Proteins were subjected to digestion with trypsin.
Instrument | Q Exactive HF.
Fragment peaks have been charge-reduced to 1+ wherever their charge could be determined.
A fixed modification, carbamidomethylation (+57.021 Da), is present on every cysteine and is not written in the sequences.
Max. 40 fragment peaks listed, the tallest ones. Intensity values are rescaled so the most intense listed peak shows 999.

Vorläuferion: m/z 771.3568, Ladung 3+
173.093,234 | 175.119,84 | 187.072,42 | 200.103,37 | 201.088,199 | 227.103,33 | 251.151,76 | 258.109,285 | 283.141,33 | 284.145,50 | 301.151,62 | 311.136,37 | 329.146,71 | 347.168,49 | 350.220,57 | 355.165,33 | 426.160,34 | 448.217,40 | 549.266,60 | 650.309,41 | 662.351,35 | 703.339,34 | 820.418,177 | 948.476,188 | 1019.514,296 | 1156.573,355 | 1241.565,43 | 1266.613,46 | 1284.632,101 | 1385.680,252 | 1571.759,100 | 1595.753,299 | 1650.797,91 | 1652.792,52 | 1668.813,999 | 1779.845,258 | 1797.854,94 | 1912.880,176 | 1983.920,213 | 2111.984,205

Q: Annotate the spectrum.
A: 175.119 y1, 448.217 y4, 549.266 y5, 662.351 y6, 820.418 y8, 948.476 y9, 1019.514 y10, 1156.573 y11, 1284.632 y12, 1385.680 y13, 1571.759 y14, 1668.813 y15, 1797.854 y16, 1912.880 y17, 1983.920 y18, 2111.984 y20, 201.088 b2, 258.109 b3, 329.146 b4, 1266.613 y12-18, 1650.797 y15-18, 1779.845 y16-18, 311.136 b4-18, 173.093 a2, 301.151 a4, 187.072 int(EG), 200.103 int(AQ), 227.103 int(EP), 650.309 int(PWTQH)

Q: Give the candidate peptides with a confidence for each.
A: AEGAADEPWTQHAQGTLTSGER (99%)

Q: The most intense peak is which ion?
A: m/z: 1668.813 | Ion: y15 | Description: the last 15 residues (PWTQHAQGTLTSGER), charge 1+

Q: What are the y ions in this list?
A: y1, y4, y5, y6, y8, y9, y10, y11, y12, y13, y14, y15, y16, y17, y18 and y20.

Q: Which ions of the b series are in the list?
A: b2, b3 and b4.

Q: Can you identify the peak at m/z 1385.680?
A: Peak at m/z 1385.680, assigned y13: the last 13 residues (TQHAQGTLTSGER), charge 1+.